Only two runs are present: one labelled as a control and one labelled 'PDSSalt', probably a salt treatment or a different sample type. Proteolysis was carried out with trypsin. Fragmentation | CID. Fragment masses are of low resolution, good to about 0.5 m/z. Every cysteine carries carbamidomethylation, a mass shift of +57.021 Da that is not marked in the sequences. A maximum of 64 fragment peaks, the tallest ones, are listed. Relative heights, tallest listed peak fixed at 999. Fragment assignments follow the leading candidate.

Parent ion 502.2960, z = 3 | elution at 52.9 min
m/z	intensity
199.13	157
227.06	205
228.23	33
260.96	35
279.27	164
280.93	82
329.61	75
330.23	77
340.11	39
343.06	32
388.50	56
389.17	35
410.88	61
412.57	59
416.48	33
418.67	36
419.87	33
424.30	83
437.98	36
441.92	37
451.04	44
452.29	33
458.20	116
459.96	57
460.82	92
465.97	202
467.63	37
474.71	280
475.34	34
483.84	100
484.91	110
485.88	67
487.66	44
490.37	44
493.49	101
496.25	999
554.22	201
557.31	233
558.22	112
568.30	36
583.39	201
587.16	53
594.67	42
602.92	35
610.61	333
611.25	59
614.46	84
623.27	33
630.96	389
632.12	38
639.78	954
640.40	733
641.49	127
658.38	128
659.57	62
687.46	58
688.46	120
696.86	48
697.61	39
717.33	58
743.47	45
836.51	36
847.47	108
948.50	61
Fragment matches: 389.17: y3, 557.31: y5, 279.27: y5 2+, 658.38: y6, 583.39: y11 2+, 639.78: y12 2+, 227.06: b2, 340.11: b3, 847.47: b8, 424.30: b8 2+, 948.50: b9, 474.71: b9 2+, 630.96: y12-H2O 2+, 465.97: b9-H2O 2+, 614.46: b12-H2O 2+, 199.13: a2, 496.25: parent-H2O 3+, 558.22: y5 iso1, 659.57: y6 iso1
Top candidate: LILAHDLATPAELK
Conf.: about even
Not ruled out: LLLAHDLATPAELK (about even)
The I/L forms fit the peaks equally well.